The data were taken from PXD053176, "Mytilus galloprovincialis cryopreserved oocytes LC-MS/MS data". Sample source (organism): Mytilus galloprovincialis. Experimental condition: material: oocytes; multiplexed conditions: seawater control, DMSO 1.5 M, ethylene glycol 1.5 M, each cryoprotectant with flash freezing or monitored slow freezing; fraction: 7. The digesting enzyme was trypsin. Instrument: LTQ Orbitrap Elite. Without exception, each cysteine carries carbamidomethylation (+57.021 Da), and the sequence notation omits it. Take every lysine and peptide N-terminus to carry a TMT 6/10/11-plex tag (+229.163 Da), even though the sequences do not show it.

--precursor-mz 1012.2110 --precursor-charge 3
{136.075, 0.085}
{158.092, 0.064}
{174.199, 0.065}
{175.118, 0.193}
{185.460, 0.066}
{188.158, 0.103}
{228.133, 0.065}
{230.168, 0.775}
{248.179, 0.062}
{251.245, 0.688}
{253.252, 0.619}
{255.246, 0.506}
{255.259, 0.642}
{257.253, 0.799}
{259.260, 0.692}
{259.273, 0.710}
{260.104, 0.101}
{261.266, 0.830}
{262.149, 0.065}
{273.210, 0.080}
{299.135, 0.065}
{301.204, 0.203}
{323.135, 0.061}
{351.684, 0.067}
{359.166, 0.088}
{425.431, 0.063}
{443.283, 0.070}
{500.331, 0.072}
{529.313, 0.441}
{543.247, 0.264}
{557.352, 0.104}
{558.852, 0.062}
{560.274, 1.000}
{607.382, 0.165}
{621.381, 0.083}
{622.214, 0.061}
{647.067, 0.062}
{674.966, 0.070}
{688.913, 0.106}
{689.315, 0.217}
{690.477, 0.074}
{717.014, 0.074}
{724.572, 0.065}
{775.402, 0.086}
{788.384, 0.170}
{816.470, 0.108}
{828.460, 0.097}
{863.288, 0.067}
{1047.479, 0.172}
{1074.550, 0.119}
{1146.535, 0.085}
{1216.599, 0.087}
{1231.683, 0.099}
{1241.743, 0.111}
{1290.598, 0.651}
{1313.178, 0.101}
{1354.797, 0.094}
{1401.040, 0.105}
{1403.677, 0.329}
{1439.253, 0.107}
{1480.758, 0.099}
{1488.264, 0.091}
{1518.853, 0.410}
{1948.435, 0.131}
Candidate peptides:
1. AIDKLNQYNLLGSVMQVEPSNSR, 0.99
Molecular formula: C126[13C]8H222N34[15N]2O41S; Calculated monoisotopic mass: 3033.6323 Da; Precursor mass error: -7.0 ppm; Explained intensity: 41%; Stretches of unproven order: I2-D3, K4-L5, Y8-N9, G12-S13, M15-Q16, P19-N21
Peak assignments: y1 (175.118), y2 (262.149), y5 (560.274), y6 (689.315), y7 (788.384), y9 (1047.479), y10 (1146.535), y12 (1290.598), y13 (1403.677), b1 (301.204), b3 (529.313), b5++ (500.331), b6++ (557.352), b7 (1241.743), b7++ (621.381), b9 (1518.853), b10++ (816.470), y1-NH3 (158.092), y3-NH3 (359.166), y5-NH3 (543.247), a1 (273.210), internal PSN (299.135), immonium Y (136.075), intact tag (230.168)